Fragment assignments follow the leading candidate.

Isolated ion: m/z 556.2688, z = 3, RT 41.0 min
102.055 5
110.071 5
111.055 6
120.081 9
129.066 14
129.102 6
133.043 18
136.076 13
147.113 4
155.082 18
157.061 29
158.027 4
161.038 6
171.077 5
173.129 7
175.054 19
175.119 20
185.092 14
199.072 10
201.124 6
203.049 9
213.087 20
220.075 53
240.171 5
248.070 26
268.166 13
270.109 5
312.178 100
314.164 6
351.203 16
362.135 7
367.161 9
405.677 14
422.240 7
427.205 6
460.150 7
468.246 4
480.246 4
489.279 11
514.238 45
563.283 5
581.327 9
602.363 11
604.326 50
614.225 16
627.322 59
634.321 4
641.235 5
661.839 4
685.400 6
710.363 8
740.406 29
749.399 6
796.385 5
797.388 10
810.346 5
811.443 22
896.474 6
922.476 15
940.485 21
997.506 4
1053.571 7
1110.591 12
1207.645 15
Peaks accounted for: y1 +R at 175.12, y2 +H at 312.18, y3 +D at 427.21, y4 +S at 514.24, y5 +L at 627.32, y5²⁺ at 314.16, y6 +L at 740.41, y7 +A at 811.44, y8 +T(+27.99) at 940.49, y9 +L at 1053.57, y10 +G at 1110.59, y11 +P at 1207.65, y11²⁺ at 604.33, y12²⁺ +D at 661.84, y13²⁺ +P at 710.36, b2 +C(+57.02)S at 248.07, b4 +PD at 460.15, b6 +PG at 614.23, y8-H2O at 922.48, a1 at 133.04, a2 at 220.08, int PG at 155.08, int LS-CO at 173.13, int SP at 185.09, int LS at 201.12, int PD at 213.09, int PGL at 268.17, int DPG at 270.11, int PDPG at 367.16, int PGLT(+27.99)A at 468.25, int PDPGL at 480.25, int PGLT(+27.99)AL at 581.33, H immonium at 110.07
Possible peptides: {"C(+57.02)SPDPGLT(+27.99)ALLSDHR": "90%"}
Modified residues: carbamidomethylation on C1 and formylation on T8
Matched intensity: 71%
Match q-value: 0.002
Source protein: Hemopexin (Hpx, Q91X72)
Location: 255-269
Species: Mus musculus
Neutral mass: 1665.785 Da
Residues whose order the peaks leave open: C1-S2

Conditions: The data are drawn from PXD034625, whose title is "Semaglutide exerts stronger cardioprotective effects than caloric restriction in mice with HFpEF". The sample under study is from Mus musculus. Experimental condition: material: blood plasma. The protein sample was treated with trypsin for digestion. Fragmentation = HCD.